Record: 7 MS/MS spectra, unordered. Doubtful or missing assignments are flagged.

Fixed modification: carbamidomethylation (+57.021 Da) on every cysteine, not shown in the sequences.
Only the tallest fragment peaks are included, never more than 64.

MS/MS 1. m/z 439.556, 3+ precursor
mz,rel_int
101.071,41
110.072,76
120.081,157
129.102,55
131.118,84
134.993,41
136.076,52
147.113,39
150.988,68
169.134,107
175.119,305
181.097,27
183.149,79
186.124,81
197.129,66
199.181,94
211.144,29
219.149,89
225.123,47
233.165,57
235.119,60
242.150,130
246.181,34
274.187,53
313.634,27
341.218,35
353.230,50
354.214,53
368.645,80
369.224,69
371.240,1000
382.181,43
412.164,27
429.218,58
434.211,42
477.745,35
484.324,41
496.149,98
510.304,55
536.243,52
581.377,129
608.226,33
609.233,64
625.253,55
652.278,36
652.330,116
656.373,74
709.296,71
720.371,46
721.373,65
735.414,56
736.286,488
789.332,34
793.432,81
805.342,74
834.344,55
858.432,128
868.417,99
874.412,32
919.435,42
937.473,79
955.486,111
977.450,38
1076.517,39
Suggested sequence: LQVVDQPLPVR with an iron(III) ion in place of three protons (+52.911 Da) (unlocalised), 0.90
Protein match: Fatty acid synthase (FASN, P49327)
Protein's organism: Homo sapiens
Observed mass: 1315.646 Da
Explained peaks: y3 (371.240); b6 (736.286); y1 (175.119); b2 (242.150); y5 (581.377); PV-CO internal (169.134); y3²⁺ (186.124); PL-CO internal (183.149); PV internal (197.129); y3-NH3 (354.214); y2 (274.187); y3-H2O (353.230); b2-NH3 (225.123); Imm-Q (101.071); y4 (484.324); b3 (341.218); b5 (608.226); PL internal (211.144)

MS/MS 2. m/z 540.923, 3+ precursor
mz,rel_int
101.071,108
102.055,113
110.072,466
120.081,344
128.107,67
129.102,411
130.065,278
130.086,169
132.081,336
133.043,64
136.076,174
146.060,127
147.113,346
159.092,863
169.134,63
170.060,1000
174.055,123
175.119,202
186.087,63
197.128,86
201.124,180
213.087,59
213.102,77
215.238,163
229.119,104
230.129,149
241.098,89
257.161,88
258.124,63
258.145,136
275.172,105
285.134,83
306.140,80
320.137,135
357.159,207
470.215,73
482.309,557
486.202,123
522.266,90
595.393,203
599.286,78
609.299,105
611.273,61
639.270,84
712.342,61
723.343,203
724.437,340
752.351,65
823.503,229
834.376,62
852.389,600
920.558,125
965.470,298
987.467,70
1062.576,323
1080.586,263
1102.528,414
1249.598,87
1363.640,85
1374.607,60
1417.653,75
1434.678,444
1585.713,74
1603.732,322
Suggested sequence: WANFHLENSGW(+3.99)QK, 0.90
Elemental formula: C74H101N21O21
Calculated mass: 1619.7481 Da
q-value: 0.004
Protein match: Plastin-3 (PLS3, P13797)
Protein's organism: Homo sapiens
Observed mass: 1619.747 Da
Stretches of unproven order: G10-W11
Explained peaks: Imm-W (159.092); y7 (852.389); Imm-H (110.072); y12 (1434.678); y9 (1102.528); y1-H2O (129.102); y1 (147.113); Imm-F (120.081); y8 (965.470); y6 (723.343); y1-NH3 (130.086); a2 (230.129); y2-NH3 (258.145); b5-NH3²⁺ (320.137); Imm-E (102.055); Imm-Q (101.071); y2 (275.172); y5 (609.299); y4 (522.266); y2-H2O (257.161); y10 (1249.598); y11 (1363.640); b5-NH3 (639.270); FH internal (285.134); y12-NH3 (1417.653); ANFH internal (470.215); b6-NH3 (752.351); AN internal (186.087); b2 (258.124); y7-H2O (834.376)

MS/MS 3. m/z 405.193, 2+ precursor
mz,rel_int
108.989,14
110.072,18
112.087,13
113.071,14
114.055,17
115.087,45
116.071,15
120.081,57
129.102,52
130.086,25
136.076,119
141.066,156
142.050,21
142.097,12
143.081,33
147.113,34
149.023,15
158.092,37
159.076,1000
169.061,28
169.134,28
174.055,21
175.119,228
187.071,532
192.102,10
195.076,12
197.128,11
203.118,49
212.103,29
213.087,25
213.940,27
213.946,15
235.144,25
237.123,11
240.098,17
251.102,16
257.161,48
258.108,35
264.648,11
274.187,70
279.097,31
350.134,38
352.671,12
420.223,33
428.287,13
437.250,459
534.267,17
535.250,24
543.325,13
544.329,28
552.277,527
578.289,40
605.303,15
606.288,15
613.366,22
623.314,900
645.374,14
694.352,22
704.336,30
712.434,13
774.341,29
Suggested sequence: DAADVYR, 0.70; alternatively DAADYVR, 0.30
Observed mass: 808.371 Da
Explained peaks (best match): a2 (159.076); y5 (623.314); b2 (187.071); y4 (552.277); y3 (437.250); y1 (175.119); Imm-Y (136.076); AA-CO internal (115.087); y1-NH3 (158.092); b3 (258.108); y3-NH3 (420.223); AA internal (143.081); b2-H2O (169.061); y4-NH3 (535.250); y6 (694.352); b3-H2O (240.098); y4-H2O (534.267); y5-NH3 (606.288); y5-H2O (605.303); Imm-R-NH3 (112.087)

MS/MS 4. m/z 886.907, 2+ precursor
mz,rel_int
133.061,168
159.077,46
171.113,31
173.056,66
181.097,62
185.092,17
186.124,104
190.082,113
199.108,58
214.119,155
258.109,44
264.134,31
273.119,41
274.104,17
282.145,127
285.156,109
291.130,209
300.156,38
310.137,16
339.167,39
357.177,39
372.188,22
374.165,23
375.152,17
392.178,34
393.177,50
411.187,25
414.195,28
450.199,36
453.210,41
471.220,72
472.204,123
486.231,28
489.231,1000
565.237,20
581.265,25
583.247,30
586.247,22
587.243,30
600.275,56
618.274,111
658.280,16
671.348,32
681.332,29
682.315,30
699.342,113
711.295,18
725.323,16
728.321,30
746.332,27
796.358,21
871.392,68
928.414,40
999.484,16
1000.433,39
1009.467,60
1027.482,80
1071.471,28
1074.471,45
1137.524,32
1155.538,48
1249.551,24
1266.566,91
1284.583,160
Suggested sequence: NVASGGGGVGDGVQEPTTGN, 0.99
Elemental formula: C70H113N23O31
Calculated mass: 1771.7973 Da
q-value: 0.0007
Protein match: Dynamin-1-like protein (DNM1L, O00429)
Protein's organism: Homo sapiens
Observed mass: 1771.799 Da
Stretches of unproven order: N1-V2, G10-D11
Explained peaks: y5 (489.231); y3 (291.130); y1 (133.061); b15 (1284.583); b2 (214.119); PTT-H2O internal (282.145); y5-NH3 (472.204); y2 (190.082); b9 (699.342); y6 (618.274); b3 (285.156); a2 (186.124); b15-H2O (1266.566); b13 (1027.482); y5-H2O (471.220); b11 (871.392); y2-NH3 (173.056); PT-H2O internal (181.097); b13-H2O (1009.467); PT internal (199.108); b8 (600.275); b14 (1155.538); AS internal (159.077); y11 (1074.471); QE internal (258.109); y3-H2O (273.119); b12 (928.414); VQE-H2O internal (339.167); VQE internal (357.177); PTT internal (300.156); y4 (392.178); b14-H2O (1137.524); a9 (671.348); VA internal (171.113); y7-H2O (728.321); b9-NH3 (682.315); b8-NH3 (583.247); b9-H2O (681.332); b6 (486.231); y7 (746.332); y4-H2O (374.165); b4 (372.188); y3-NH3 (274.104); y4-NH3 (375.152); a13 (999.484)

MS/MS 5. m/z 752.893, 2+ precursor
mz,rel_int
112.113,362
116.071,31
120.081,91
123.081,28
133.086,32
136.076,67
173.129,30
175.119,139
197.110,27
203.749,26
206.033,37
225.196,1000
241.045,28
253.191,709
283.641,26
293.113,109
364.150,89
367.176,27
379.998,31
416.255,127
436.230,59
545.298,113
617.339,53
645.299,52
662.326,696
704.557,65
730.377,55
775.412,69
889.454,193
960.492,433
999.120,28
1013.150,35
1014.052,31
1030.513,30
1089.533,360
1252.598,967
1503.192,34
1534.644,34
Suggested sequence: (+26.02)-LLYEANLPENFR, 0.85
Calculated mass: 1503.7722 Da
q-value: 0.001
Protein match: Stromal membrane-associated protein 1 (SMAP1, Q8IYB5)
Protein's organism: Homo sapiens
Observed mass: 1503.771 Da
Stretches of unproven order: L1-L2, P8-E9, N10-F11
Explained peaks: a2 (225.196); y10 (1252.598); b2 (253.191); y5 (662.326); y8 (960.492); a1 (112.113); y9 (1089.533); y7 (889.454); y1 (175.119); b3 (416.255); b4 (545.298); YE internal (293.113); Imm-F (120.081); YEA internal (364.150); y6 (775.412); Imm-Y (136.076); y3 (436.230); b6 (730.377); y5-NH3 (645.299)

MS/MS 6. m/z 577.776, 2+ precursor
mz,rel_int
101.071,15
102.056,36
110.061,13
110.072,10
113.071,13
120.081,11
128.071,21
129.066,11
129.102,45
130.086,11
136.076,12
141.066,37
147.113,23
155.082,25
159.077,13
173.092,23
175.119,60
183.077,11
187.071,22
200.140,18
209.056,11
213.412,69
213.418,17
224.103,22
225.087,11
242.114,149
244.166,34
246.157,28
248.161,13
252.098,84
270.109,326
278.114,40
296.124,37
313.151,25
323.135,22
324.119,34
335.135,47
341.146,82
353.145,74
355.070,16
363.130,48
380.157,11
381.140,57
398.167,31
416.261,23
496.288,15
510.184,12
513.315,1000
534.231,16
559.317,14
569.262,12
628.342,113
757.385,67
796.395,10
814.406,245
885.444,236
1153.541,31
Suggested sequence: (+26.02)-ENAGEDPGLAR, 0.65
Observed mass: 1153.537 Da
Explained peaks: y5 (513.315); b2 (270.109); y8 (814.406); y9 (885.444); a2 (242.114); y6 (628.342); b2-H2O (252.098); b3 (341.146); y7 (757.385); y1 (175.119); b4-NH3 (381.140); Imm-E (102.056); b3-NH3 (324.119); b4 (398.167); y2 (246.157); a3 (313.151); PG internal (155.082); y4 (416.261); GE internal (187.071); b3-H2O (323.135); a1 (128.071); y5-NH3 (496.288); AG-CO internal (101.071); GE-CO internal (159.077); b5-NH3 (510.184); precursor-NH3²⁺ (569.262); AG internal (129.066); b4-H2O (380.157); y8-H2O (796.395)

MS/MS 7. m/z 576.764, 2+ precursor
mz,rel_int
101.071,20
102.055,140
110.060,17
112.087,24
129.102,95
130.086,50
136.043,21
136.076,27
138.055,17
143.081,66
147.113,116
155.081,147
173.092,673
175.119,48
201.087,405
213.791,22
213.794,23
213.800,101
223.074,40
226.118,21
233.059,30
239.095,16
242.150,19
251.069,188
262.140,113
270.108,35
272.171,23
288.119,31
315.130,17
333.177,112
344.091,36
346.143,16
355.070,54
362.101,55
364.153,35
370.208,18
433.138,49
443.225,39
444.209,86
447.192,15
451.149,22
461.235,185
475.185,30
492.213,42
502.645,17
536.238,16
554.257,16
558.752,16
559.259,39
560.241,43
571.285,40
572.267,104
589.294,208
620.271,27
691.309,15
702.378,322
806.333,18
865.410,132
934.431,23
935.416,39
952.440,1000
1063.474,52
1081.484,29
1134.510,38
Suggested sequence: AESM(+31.99)LQQADK, 0.90
Elemental formula: C45H77N13O20S
Calculated mass: 1151.5129 Da
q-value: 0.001
Protein match: Plastin-3 (PLS3, P13797)
Protein's organism: Homo sapiens
Observed mass: 1151.513 Da
Stretches of unproven order: none
Explained peaks: y8 (952.440); a2 (173.092); b2 (201.087); y6 (702.378); y5 (589.294); SM(+31.99) internal (251.069); y4 (461.235); Imm-E (102.055); y7 (865.410); y1 (147.113); y2 (262.140); y3 (333.177); y5-NH3 (572.267); y1-H2O (129.102); y4-NH3 (444.209); y9-H2O (1063.474); y1-NH3 (130.086); b4-H2O (433.138); SM(+31.99)LQ internal (492.213); y5-H2O (571.285); SM(+31.99)-CO internal (223.074); y8-NH3 (935.416); y4-H2O (443.225); b3-H2O (270.108); SM(+31.99)L internal (364.153); b3 (288.119); SM(+31.99)-H2O internal (233.059); y9 (1081.484); y8-H2O (934.431); b4 (451.149); Imm-Q (101.071); LQ internal (242.150); LQQ internal (370.208); QAD internal (315.130); SM(+31.99)L-H2O internal (346.143)

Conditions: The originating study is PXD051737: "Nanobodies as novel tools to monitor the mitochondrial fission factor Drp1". organism=Homo sapiens. Protease used: trypsin. MS instrument: Q Exactive HF. Note that fragments of known charge are reported as if singly charged.